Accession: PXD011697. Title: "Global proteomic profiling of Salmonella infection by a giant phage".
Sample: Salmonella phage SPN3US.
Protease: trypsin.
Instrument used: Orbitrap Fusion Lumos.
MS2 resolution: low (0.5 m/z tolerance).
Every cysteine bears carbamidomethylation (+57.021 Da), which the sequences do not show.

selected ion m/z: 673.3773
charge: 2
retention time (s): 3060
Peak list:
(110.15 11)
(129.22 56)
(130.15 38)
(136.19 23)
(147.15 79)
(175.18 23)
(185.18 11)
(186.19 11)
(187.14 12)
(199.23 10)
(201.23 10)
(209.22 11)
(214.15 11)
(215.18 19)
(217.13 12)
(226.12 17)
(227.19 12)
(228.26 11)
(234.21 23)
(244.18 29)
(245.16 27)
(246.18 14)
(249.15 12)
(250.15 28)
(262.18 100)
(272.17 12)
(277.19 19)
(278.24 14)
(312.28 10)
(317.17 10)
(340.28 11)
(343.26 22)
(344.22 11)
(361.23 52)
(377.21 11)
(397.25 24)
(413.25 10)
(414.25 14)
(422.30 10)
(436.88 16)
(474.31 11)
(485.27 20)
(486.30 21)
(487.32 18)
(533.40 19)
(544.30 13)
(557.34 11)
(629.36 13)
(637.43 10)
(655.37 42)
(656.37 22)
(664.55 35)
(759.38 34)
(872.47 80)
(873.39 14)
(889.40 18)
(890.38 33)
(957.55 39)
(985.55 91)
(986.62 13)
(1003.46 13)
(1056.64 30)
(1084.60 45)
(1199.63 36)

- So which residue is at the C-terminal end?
  Residue: lysine (K).

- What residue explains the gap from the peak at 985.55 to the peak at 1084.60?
  Spacing 99.05 -> valine (V), residue mass 99.07.

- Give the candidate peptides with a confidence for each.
  NYVRPELIVDK, almost certain, 99%

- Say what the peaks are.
  136.19 immonium Y, 147.15 y1, 244.18 y2-18, 250.15 a2, 262.18 y2, 361.23 y3, 377.21 b3, 436.88 b7(2+), 474.31 y4, 485.27 y8(2+), 533.40 b4, 664.55 parent-18(2+), 759.38 b6, 872.47 b7, 873.39 b7 iso1, 985.55 b8, 986.62 b8 iso1, 1056.64 a9, 1084.60 b9, 1199.63 b10